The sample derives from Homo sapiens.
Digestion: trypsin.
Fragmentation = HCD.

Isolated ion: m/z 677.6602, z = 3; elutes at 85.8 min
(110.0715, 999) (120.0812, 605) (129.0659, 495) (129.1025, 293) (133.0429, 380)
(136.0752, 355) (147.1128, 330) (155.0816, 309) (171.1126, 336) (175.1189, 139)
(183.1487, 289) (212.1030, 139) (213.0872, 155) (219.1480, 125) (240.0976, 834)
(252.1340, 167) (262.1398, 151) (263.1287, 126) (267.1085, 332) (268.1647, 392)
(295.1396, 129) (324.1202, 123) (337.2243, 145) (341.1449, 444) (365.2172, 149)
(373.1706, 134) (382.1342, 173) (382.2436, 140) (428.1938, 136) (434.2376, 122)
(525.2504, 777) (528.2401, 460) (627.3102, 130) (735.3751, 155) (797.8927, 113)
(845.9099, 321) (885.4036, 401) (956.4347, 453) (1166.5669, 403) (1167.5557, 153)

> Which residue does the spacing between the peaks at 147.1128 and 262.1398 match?
The step is 115.0270; aspartate (D) has residue mass 115.0269 and matches it.

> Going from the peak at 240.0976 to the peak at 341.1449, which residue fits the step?
Delta = 101.0473; match: threonine (T) (residue mass 101.0477).

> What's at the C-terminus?
Lysine [K].

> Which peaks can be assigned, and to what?
147.1128 is y1; 262.1398 is y2; 528.2401 is y4; 627.3102 is y5; 885.4036 is y8; 956.4347 is y9; 1166.5669 is y11; 845.9099 is y16++; 240.0976 is b2; 341.1449 is b3; 129.1025 is y1-H2O; 373.1706 is y3-H2O; 324.1202 is b3-NH3; 212.1030 is a2; 129.0659 is AG internal; 155.0816 is PG internal; 171.1126 is GL internal; 252.1340 is PPG internal; 267.1085 is HE internal; 268.1647 is PGL internal; 365.2172 is PPGL internal; 382.1342 is HED internal; 428.1938 is PGLC(+57.02) internal; 525.2504 is PPGLC(+57.02) internal; 110.0715 is imm H; 133.0429 is imm C(cam)

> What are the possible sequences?
(-17.03)-QQTPPGLC(+57.02)PLAGNSVHEDK
How sure: 99%
Next best: none close

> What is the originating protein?
Oligoribonuclease, mitochondrial (REXO2, Q9Y3B8), residues 130 to 148.

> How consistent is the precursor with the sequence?
Computed m/z 677.6582, giving +3.0 ppm error.